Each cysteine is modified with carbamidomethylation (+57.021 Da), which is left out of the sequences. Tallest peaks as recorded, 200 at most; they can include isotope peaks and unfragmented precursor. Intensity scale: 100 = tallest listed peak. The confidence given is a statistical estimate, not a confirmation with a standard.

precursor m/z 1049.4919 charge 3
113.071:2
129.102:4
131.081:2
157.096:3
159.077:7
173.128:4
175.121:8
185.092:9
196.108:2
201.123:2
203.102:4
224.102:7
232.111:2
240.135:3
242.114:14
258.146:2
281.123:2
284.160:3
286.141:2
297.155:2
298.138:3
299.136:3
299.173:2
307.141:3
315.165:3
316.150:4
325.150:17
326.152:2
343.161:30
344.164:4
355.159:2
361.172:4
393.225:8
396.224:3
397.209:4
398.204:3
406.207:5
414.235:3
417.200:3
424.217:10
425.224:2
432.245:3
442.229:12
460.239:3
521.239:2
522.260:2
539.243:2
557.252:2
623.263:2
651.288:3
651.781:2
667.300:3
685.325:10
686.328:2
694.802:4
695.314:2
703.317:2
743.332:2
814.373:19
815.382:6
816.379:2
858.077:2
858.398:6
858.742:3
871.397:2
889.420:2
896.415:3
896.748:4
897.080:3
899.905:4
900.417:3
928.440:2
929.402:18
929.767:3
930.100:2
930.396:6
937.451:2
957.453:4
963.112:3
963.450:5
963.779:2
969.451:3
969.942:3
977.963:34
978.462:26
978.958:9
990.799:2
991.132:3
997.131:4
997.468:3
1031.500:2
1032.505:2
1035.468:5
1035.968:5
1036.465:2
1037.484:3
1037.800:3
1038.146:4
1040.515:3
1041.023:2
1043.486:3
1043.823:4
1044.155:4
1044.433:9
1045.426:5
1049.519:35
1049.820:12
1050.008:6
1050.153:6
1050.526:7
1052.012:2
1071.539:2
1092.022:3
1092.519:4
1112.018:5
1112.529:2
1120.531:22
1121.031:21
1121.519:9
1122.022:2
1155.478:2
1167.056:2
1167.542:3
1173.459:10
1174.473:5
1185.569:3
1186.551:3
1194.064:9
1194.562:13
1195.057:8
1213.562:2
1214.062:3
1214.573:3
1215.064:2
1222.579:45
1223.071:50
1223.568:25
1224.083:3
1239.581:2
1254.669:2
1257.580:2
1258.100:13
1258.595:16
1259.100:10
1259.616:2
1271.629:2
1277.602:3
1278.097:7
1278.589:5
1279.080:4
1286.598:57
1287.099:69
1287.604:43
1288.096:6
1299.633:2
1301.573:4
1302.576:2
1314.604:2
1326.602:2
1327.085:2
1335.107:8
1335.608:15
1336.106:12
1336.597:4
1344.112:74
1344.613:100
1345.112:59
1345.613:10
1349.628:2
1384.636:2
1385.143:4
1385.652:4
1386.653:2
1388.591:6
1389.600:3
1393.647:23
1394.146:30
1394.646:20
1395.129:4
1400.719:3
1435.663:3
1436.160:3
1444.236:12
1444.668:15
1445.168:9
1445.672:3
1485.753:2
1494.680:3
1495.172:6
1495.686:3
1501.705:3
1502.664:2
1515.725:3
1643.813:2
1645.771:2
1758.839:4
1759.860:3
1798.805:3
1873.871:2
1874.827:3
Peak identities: {"131.081": "a(2)", "159.077": "b(2)", "173.128": "int(TV-CO)", "175.121": "y(1)", "185.092": "int(TT-H2O)", "201.123": "int(TV)", "203.102": "int(TT)", "240.135": "int(KE-H2O)", "242.114": "b(3)-H2O", "258.146": "int(KE)", "286.141": "int(GID)", "298.138": "int(PAE)", "316.150": "int(TVD)", "343.161": "b(4)-H2O", "344.164": "b(4)-H2O iso1", "361.172": "b(4)", "393.225": "y(3)", "417.200": "int(TTVD)", "432.245": "a(5)", "442.229": "b(5)-H2O", "460.239": "b(5)", "522.260": "y(4)", "557.252": "b(6)-H2O", "651.288": "y(10) 2+", "685.325": "y(5)", "686.328": "y(5) iso1", "694.802": "y(11) 2+", "703.317": "b(8)", "814.373": "y(6)", "815.382": "y(6) iso1", "816.379": "y(6) iso2", "889.420": "b(10)-H2O", "899.905": "y(15) 2+", "929.402": "y(7)", "963.112": "y(26) 3+", "963.450": "y(26) 3+ iso1", "963.779": "y(26) 3+ iso2", "969.451": "y(16)-NH3 2+", "977.963": "y(16) 2+", "978.462": "y(16) 2+ iso1", "978.958": "y(16) 2+ iso2", "1035.468": "y(17) 2+", "1035.968": "y(17) 2+ iso1", "1036.465": "y(17) 2+ iso2", "1043.486": "parent-H2O 3+", "1043.823": "parent-H2O 3+ iso1", "1044.155": "parent-H2O 3+ iso2", "1044.433": "y(8)", "1052.012": "b(21) 2+", "1092.022": "y(18) 2+", "1092.519": "y(18) 2+ iso1", "1112.018": "y(19)-NH3 2+", "1112.529": "y(19)-NH3 2+ iso1", "1120.531": "y(19) 2+", "1121.031": "y(19) 2+ iso1", "1155.478": "y(9)-H2O", "1167.056": "b(23) 2+", "1173.459": "y(9)", "1174.473": "y(9) iso1", "1185.569": "y(20)-NH3 2+", "1194.064": "y(20) 2+", "1194.562": "y(20) 2+ iso1", "1195.057": "y(20) 2+ iso2", "1213.562": "y(21)-H2O 2+", "1214.062": "y(21)-NH3 2+", "1214.573": "y(21)-NH3 2+ iso1", "1215.064": "y(21)-NH3 2+ iso2", "1222.579": "y(21) 2+", "1223.071": "y(21) 2+ iso1", "1223.568": "y(21) 2+ iso2", "1258.100": "y(22) 2+", "1258.595": "y(22) 2+ iso1", "1259.100": "y(22) 2+ iso2", "1277.602": "y(23)-H2O 2+", "1278.097": "y(23)-NH3 2+", "1278.589": "y(23)-NH3 2+ iso1", "1286.598": "y(23) 2+", "1287.099": "y(23) 2+ iso1", "1287.604": "y(23) 2+ iso2", "1288.096": "y(23) 2+ iso3", "1301.573": "y(10)", "1302.576": "y(10) iso1", "1335.107": "y(24)-H2O 2+", "1335.608": "y(24)-NH3 2+", "1336.106": "y(24)-NH3 2+ iso1", "1336.597": "y(24)-NH3 2+ iso2", "1344.112": "y(24) 2+", "1344.613": "y(24) 2+ iso1", "1345.112": "y(24) 2+ iso2", "1345.613": "y(24) 2+ iso3", "1384.636": "y(25)-H2O 2+", "1385.143": "y(25)-H2O 2+ iso1", "1385.652": "y(25)-H2O 2+ iso2", "1388.591": "y(11)", "1389.600": "y(11) iso1", "1393.647": "y(25) 2+", "1394.146": "y(25) 2+ iso1", "1394.646": "y(25) 2+ iso2", "1435.663": "y(26)-NH3 2+", "1436.160": "y(26)-NH3 2+ iso1", "1494.680": "y(27) 2+", "1495.172": "y(27) 2+ iso1", "1495.686": "y(27) 2+ iso2", "1501.705": "y(12)", "1645.771": "b(17)", "1758.839": "b(18)", "1798.805": "y(15)"}
Candidate: GTTTVDGAGFGIDRPAELSKEDDEYEAFR - 99%
Modifications: none
Precursor mass error: +2.0 ppm
Bonds covered: 24 of 28

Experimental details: Experimental condition: run type: standard. The technique used to fragment the peptides was HCD. No biological sample was used; the peptides were synthesised.